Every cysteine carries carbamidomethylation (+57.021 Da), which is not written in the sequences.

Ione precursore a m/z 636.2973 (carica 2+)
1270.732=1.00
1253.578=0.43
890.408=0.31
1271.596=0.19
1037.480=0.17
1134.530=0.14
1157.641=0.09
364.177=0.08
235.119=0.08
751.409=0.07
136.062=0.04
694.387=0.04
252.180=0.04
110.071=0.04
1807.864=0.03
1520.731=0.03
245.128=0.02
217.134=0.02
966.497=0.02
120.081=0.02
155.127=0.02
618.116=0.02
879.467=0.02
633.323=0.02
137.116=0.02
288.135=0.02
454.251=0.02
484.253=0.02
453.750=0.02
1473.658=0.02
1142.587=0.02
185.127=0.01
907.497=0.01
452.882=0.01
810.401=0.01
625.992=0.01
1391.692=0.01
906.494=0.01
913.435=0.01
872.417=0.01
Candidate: HPFPCPTSYR[+10.0083]
Certainty: confident
Monoisotopic mass: 1270.5792 Da
Explained intensity: 33%
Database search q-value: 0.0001
Measured neutral mass: 1270.580 Da
Order taken from the database: P4-C5, P6-Y9
Peaks accounted for:
1270.732=1.00 ?
1253.578=0.43 ?
890.408=0.31 y(7)
1271.596=0.19 prec
1037.480=0.17 y(8)
1134.530=0.14 y(9)
1157.641=0.09 ?
364.177=0.08 b(3)-18
235.119=0.08 b(2)
751.409=0.07 ?
136.062=0.04 ?
694.387=0.04 ?
252.180=0.04 ?
110.071=0.04 Imm-H
1807.864=0.03 ?
1520.731=0.03 ?
245.128=0.02 ?
217.134=0.02 ?
966.497=0.02 ?
120.081=0.02 Imm-F
155.127=0.02 ?
618.116=0.02 ?
879.467=0.02 ?
633.323=0.02 y(5)
137.116=0.02 ?
288.135=0.02 ?
454.251=0.02 ?
484.253=0.02 ?
453.750=0.02 ?
1473.658=0.02 ?
1142.587=0.02 ?
185.127=0.01 y(1)
907.497=0.01 ?
452.882=0.01 ?
810.401=0.01 ?
625.992=0.01 ?
1391.692=0.01 ?
906.494=0.01 ?
913.435=0.01 ?
872.417=0.01 ?

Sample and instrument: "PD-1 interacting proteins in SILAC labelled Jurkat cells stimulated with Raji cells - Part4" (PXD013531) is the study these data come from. The biological source of the sample is Homo sapiens. The study identifies proteins that interact with PD-1 in Jurkat T cells expressing Twin-Strep-tagged PD-1 after contact with SILAC heavy-labelled Raji B cells, expressing or lacking PD-L1, that present the superantigen SEE. Cells were analysed before stimulation and after 2 min of stimulation, in three independent replicates. Proteins were proteolysed with trypsin. What were the spectra measured on? Orbitrap Fusion Lumos. The software merged each recognised isotope cluster into one peak at charge 1.